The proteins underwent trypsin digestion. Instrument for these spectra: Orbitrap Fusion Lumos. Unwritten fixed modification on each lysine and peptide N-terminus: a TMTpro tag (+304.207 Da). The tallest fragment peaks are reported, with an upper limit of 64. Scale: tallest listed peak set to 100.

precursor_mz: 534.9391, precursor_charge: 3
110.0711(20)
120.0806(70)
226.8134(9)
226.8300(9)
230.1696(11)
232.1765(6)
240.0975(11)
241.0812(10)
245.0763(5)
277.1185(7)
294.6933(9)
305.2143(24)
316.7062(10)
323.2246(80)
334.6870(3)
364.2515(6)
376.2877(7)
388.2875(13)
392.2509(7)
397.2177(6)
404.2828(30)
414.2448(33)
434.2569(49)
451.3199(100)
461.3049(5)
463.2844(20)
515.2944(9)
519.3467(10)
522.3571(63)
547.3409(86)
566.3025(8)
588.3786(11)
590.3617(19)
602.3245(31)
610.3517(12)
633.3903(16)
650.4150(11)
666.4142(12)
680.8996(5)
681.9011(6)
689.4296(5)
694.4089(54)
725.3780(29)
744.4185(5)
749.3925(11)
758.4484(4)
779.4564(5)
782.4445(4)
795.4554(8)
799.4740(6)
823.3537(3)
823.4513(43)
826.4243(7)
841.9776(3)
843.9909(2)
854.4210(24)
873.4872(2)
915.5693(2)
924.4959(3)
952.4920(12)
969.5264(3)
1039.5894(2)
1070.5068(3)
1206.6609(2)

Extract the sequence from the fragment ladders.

Precursor neutral mass is 1601.795 Da (m/z 534.9391, charge state 3+).

Take water plus a proton (19.018) as the start and read the y series from the C-terminus:
y(n) 414.2448: +395.2270 = a gap that this step does not resolve
y(n) 515.2944: +101.0496 = T
y(n) 602.3245: +87.0301 = S
y(n) 749.3925: +147.0680 = F
From the end of the y ladder to the whole peptide (MH+): 853.41 = a gap that this step does not resolve

From the N-terminus, the b series, with one proton (1.007) as its origin:
b1 392.2509: +391.2436 = S with the terminal +304.21
b2 463.2844: +71.0335 = A
b3 610.3517: +147.0673 = F
b4 725.3780: +115.0263 = D
b5 854.4210: +129.0430 = E

That gives SAFDEFST[gap 395.2270]; these steps do not settle the rest.

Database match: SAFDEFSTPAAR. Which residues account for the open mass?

Gap 395.2270 -> PAAR (395.228)
Calculated mass 1601.801 Da; observed 1601.795 Da.

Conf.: almost certain, 99%
Labelled peaks:
414.24: y4+
515.29: y5+
602.32: y6+
749.39: y7+
392.25: b1+
463.28: b2+
610.35: b3+
725.38: b4+
854.42: b5+
397.22: y4-NH3+
1070.51: b7-H2O+
364.25: a1+
826.42: a5+
120.08: imm(F)
305.21: tag ion